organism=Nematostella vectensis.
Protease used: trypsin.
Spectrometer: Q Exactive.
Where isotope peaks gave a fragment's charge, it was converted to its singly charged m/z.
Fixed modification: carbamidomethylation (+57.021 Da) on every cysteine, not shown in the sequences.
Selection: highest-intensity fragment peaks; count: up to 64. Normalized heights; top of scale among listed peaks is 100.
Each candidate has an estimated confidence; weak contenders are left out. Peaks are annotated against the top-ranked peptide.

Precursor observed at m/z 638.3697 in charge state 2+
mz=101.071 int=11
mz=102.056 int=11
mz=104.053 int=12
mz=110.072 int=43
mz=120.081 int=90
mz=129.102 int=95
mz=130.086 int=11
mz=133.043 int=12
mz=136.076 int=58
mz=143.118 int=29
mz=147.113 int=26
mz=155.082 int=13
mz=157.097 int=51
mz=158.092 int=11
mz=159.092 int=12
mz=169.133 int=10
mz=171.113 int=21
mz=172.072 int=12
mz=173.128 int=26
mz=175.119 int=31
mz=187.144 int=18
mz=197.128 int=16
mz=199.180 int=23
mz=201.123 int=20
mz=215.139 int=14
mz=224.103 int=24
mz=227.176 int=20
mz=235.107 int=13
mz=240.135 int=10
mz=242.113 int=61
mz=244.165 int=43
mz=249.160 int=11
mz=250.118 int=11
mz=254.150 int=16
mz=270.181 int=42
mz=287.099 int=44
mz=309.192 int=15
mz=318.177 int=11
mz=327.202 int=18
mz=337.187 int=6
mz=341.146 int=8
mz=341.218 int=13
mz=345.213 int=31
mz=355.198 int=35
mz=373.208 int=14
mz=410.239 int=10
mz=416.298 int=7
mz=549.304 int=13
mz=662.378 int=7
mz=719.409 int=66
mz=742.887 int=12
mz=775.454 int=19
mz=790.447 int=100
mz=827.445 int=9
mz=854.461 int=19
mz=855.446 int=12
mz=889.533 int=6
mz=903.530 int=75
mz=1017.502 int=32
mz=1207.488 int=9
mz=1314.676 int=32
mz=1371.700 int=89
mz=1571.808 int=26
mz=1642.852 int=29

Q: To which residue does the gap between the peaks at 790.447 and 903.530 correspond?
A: The two peaks differ by 113.083; this matches leucine or isoleucine (L/I), residue mass 113.084.

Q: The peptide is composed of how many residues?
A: 13 residues long.

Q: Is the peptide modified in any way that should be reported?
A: No modifications to list.

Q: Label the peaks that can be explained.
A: {"imm F": 120.081, "y1-H2O": 129.102, "y1-NH3": 130.086, "y1": 147.113, "b3-H2O": 242.113, "y2": 244.165, "y3-H2O": 327.202, "y3": 345.213, "b4-H2O": 355.198, "b4": 373.208, "y5": 549.304, "y7": 719.409, "y8": 790.447, "y9": 903.530}

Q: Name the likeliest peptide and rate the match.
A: ASTILAGLGFTPK
Confidence: firm, 99%